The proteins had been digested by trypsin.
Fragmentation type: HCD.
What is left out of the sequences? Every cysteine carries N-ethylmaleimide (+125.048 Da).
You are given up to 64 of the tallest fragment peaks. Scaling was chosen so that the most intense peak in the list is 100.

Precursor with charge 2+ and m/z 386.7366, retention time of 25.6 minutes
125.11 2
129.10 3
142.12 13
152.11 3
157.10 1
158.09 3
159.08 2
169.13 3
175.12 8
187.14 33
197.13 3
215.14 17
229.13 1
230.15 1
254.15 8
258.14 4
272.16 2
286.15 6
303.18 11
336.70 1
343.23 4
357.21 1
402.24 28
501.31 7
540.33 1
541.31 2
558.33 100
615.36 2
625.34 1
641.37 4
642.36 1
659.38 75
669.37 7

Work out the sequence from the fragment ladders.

The 2+ precursor at m/z 386.7366 corresponds to a neutral mass of 771.459 Da.

Here is the y series, read from the C-terminus and starting from water plus a proton (19.018):
y1 175.12: +156.10 = R
y? 303.18: +128.06 = a gap, perhaps Q, or A + G
y? 402.24: +99.06 = V
y? 501.31: +99.07 = V
y? 558.33: +57.02 = G
y? 659.38: +101.05 = T
Beyond the last y ion, up to the whole peptide (MH+): 113.09 = L/I

Series: b; read from: N-terminus; start: a proton (1.007):
b2 215.14: +214.13 = a gap, perhaps L/I + T
b3 272.16: +57.02 = G

Partial sequence: LTGVV(128.06 Da)R. I and L are not distinguished.

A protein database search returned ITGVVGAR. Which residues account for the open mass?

- GA: calculated 128.059, observed 128.06
The peptide's calculated mass is 771.460 Da.

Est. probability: 99%
Ion assignments: {"175.12": "y1 +R", "303.18": "y3 +GA", "402.24": "y4 +V", "501.31": "y5 +V", "558.33": "y6 +G", "659.38": "y7 +T", "215.14": "b2 +IT", "272.16": "b3 +G", "158.09": "y1-NH3", "229.13": "y2-NH3", "286.15": "y3-NH3", "541.31": "y6-NH3", "641.37": "y7-H2O", "642.36": "y7-NH3", "197.13": "b2-H2O", "254.15": "b3-H2O", "187.14": "a2", "129.10": "int GV-CO", "157.10": "int GV", "159.08": "int TG", "258.14": "int TGV", "357.21": "int TGVV"}